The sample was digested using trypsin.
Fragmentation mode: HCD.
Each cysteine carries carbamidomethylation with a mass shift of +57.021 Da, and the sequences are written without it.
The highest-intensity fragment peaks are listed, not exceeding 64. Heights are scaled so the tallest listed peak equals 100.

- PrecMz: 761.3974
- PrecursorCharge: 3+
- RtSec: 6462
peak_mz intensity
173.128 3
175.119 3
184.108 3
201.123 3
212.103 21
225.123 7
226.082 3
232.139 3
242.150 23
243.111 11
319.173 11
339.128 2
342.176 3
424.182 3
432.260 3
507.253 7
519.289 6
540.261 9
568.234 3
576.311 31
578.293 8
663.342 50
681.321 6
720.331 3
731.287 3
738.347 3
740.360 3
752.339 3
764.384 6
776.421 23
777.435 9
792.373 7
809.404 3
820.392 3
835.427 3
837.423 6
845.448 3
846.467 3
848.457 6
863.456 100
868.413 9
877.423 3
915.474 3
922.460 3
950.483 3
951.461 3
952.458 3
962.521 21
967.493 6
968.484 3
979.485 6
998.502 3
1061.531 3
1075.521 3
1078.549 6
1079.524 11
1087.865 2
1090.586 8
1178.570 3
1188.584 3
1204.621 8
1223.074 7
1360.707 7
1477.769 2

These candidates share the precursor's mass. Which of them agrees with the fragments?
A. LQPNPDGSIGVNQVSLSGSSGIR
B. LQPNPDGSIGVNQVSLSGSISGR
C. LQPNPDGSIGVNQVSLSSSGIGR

(B)
The b and y ion matches total 16 for A, 18 for B and 15 for C.

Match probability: 0.99
Marked peaks:
175.119 → y1
232.139 → y2
319.173 → y3
432.260 → y4
519.289 → y5
576.311 → y6
663.342 → y7
776.421 → y8
863.456 → y9
962.521 → y10
1090.586 → y11
1204.621 → y12
1360.707 → y14
915.474 → y19²⁺
242.150 → b2
922.460 → b9
979.485 → b10
1078.549 → b11
845.448 → y9-H2O
225.123 → b2-NH3
1061.531 → b11-NH3
173.128 → internal-SI-CO
184.108 → internal-PN-CO
201.123 → internal-SI
212.103 → internal-PN
243.111 → internal-NQ
342.176 → internal-VNQ
424.182 → internal-PNPD
568.234 → internal-PNPDGS